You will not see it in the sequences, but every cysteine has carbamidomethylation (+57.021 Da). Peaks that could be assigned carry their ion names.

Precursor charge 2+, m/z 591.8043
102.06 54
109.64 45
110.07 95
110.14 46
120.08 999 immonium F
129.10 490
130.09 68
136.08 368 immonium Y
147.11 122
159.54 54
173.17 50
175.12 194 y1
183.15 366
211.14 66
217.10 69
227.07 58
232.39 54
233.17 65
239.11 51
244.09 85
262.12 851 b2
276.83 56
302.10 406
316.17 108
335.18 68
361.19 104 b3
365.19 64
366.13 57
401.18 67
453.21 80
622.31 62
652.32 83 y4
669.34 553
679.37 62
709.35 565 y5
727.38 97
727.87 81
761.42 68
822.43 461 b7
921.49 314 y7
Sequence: FNVLGYQWR
Probability correct: 99%
Elemental formula: C57H79N15O13; Intensity explained: 52%; Measured neutral mass: 1181.594 Da

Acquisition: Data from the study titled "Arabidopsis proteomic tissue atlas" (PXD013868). The sample was taken from Arabidopsis thaliana. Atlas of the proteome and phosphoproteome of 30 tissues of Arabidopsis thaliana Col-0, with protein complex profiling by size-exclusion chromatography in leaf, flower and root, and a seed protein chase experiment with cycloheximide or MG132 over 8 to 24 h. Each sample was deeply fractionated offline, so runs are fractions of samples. Experimental condition: strain: Columbia-0; genotype: wild type. Proteolysis: trypsin. Precursors were fragmented using HCD; instrument: Q Exactive HF.